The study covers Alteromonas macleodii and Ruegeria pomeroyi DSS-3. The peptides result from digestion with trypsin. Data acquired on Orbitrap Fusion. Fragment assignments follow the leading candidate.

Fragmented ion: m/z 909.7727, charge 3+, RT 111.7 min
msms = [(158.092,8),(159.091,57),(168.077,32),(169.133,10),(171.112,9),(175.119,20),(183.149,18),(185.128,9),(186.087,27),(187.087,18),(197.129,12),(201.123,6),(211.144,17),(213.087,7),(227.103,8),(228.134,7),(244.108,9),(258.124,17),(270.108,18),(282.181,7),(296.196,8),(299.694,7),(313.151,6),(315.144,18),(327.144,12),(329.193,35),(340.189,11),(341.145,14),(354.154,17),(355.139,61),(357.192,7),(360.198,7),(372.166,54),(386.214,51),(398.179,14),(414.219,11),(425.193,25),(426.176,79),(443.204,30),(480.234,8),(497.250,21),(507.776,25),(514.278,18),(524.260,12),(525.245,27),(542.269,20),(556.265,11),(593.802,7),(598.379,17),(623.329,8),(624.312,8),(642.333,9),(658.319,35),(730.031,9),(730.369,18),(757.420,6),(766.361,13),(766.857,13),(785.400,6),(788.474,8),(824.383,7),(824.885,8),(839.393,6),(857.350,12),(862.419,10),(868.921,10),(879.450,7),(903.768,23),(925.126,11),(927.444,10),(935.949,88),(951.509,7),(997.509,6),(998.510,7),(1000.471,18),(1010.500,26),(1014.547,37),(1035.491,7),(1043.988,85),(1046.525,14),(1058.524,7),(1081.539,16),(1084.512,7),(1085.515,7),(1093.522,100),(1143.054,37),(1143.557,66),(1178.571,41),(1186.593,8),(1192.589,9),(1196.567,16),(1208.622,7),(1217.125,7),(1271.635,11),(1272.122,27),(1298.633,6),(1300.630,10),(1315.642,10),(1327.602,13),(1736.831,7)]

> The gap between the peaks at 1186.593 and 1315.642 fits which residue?
Difference 129.049, in line with glutamate (E) (residue mass 129.043).

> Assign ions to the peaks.
175.119	y(1)
329.193	y(3)
598.379	y(5)
299.694	y(5) 2+
1014.547	y(8)
507.776	y(8) 2+
1186.593	y(10)
593.802	y(10) 2+
1315.642	y(11)
658.319	y(11) 2+
766.361	y(13) 2+
935.949	y(16) 2+
1000.471	y(17) 2+
1043.988	y(18) 2+
1093.522	y(19) 2+
1143.054	y(20) 2+
1178.571	y(21) 2+
186.087	b(2)
372.166	b(3)
443.204	b(4)
542.269	b(5)
927.444	y(16)-NH3 2+
1084.512	y(19)-H2O 2+
168.077	b(2)-H2O
354.154	b(3)-H2O
355.139	b(3)-NH3
425.193	b(4)-H2O
426.176	b(4)-NH3
524.260	b(5)-H2O
525.245	b(5)-NH3
623.329	b(6)-H2O
624.312	b(6)-NH3
158.092	a(2)
514.278	a(5)
903.768	precursor-H2O 3+
171.112	int(AV)
183.149	int(PL-CO)
211.144	int(PL)
227.103	int(EP)
244.108	int(GW)
258.124	int(WA)
315.144	int(GWA)
340.189	int(EPL)
357.192	int(WAV)
556.265	int(PLETD)
159.091	imm. W
766.857	y(13) 2+ isotope
1143.557	y(20) 2+ isotope

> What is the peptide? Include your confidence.
QGWAVVSEPLETDEGDWTELRPGR
Posterior probability: 0.99

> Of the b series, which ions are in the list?
b2, b3, b4 and b5.

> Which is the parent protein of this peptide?
Glutamine amidotransferases class-II domain protein (SPO2029, Q5LRU5, Ruegeria pomeroyi), residues 218 to 241.

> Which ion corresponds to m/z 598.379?
The signal at m/z 598.379 is annotated y(5): the last 5 residues (LRPGR), charge 1+.